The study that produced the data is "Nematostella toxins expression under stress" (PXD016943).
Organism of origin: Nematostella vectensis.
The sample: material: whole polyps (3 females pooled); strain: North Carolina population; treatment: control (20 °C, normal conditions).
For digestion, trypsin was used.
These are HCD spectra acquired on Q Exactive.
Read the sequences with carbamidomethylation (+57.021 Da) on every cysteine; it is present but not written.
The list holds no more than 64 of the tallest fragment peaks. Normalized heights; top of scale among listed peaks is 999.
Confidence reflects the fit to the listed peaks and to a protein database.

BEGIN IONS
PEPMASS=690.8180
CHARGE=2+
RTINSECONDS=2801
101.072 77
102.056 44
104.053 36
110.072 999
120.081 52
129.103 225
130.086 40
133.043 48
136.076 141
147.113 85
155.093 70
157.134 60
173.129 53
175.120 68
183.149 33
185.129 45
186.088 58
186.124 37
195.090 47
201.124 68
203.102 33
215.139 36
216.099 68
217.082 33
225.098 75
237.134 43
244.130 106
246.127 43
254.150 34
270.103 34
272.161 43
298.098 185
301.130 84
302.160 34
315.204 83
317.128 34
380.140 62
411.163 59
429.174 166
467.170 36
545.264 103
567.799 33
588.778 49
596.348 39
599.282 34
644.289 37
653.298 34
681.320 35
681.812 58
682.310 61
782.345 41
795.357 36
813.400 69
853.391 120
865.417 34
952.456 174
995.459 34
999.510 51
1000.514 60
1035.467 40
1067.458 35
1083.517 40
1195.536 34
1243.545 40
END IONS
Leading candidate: HCLEELAVHSEG - firm, 99%
Molecular formula: C57H89N17O21S
Calculated monoisotopic mass: 1379.6140 Da
Intensity explained: 53%
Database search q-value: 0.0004
Precursor neutral mass: 1379.621 Da
Termini: one end was not made by the enzyme
Order not shown by the fragments: L3-L6
Annotation: 429.17: y4, 599.28: y6 +AV, 1083.52: y10, 1243.55: y11 +C, 298.10: b2 +HC, 782.35: b6, 853.39: b7 +A, 952.46: b8 +V, 545.26: b9^2 +H, 588.78: b10^2 +S, 653.30: b11^2 +E, 411.16: y4-H2O, 644.29: b11-H2O^2, 270.10: a2, 681.81: p-H2O^2, 682.31: p-NH3^2, 157.13: LA-CO internal, 185.13: LA internal, 217.08: SE internal, 225.10: HS internal, 237.13: VH internal, 102.06: imm E, 110.07: imm H, 133.04: imm C(cam)